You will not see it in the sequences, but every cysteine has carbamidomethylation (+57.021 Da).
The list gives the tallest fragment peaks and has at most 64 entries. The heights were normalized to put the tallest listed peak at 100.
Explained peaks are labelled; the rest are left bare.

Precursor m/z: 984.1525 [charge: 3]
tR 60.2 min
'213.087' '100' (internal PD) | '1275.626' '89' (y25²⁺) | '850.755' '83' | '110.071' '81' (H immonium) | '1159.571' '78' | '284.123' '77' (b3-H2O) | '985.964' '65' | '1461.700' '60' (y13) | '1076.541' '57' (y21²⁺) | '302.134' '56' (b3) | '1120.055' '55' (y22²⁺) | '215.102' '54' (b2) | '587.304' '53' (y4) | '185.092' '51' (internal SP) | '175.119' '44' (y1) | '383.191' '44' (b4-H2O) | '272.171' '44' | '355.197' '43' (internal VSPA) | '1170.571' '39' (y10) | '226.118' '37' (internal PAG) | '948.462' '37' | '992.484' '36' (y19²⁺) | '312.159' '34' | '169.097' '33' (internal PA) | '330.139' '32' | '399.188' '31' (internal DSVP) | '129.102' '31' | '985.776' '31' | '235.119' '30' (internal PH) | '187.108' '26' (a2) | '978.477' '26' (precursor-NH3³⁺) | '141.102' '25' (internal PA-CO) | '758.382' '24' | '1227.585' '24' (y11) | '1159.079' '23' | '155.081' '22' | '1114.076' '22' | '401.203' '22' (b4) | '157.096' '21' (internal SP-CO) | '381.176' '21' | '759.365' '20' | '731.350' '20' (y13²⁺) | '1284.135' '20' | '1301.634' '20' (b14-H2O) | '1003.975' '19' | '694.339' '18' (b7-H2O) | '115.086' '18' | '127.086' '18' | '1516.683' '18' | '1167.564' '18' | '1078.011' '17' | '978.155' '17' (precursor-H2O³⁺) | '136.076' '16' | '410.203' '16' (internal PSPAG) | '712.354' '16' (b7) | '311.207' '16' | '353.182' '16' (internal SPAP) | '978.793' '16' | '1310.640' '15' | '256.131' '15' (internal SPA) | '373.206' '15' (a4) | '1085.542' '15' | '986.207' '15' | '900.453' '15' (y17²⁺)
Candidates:
1. VDSVPDVSPAPSPAGIPHGSQ[-17.0265]TIGNHFQR 25%
2. VDSVPDVSPAPSPAGIPHGSQTIGN[-17.0265]HFQR 10%
Measured neutral mass: 2949.436 Da

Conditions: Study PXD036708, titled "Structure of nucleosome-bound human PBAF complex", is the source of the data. The sample analysed here came from Homo sapiens. Sample conditions: strain: Expi293F; material: purified recombinant PBAF complex bound to acetylated nucleosome; treatment: DSS cross-linking with ADP-BeF3. Digested with trypsin. Recorded with HCD fragmentation (instrument: Q Exactive).